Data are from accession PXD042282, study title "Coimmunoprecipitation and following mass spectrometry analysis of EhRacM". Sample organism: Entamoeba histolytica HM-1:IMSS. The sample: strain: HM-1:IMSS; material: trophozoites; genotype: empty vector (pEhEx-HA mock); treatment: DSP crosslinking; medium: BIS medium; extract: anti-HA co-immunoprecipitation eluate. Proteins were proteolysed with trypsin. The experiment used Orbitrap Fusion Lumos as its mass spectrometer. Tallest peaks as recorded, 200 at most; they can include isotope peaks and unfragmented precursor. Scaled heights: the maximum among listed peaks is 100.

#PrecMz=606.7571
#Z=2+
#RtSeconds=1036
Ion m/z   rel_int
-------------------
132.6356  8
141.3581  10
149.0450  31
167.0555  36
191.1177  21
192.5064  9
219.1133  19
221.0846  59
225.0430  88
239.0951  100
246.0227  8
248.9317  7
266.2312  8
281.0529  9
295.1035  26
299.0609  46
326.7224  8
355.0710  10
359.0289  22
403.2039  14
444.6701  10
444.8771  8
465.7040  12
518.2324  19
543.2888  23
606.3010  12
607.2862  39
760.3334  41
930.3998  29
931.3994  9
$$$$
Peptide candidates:
* FASM[Oxidation]NQDNNR: 90%
Modified residues: oxidation on M4; Monoisotopic mass: 1211.4989 Da; Precursor error: +0.6 ppm; Matched intensity: 20%; Backbone bonds with an ion: 4 of 9; Protein match: Uncharacterized protein (EHI_135020, C4M0Y9); Residues: 208-217; Precursor neutral mass: 1211.500 Da; Residues the ladder does not order: F1-A2, S3-M4, N5-Q6, N8-R10
Matched peaks: a(2) = 191.1177, b(2) = 219.1133, y(3) = 403.2039, y(4) = 518.2324, y(6) = 760.3334, y(8)-CH4SO = 930.3998, y(8)-CH4SO 13C = 931.3994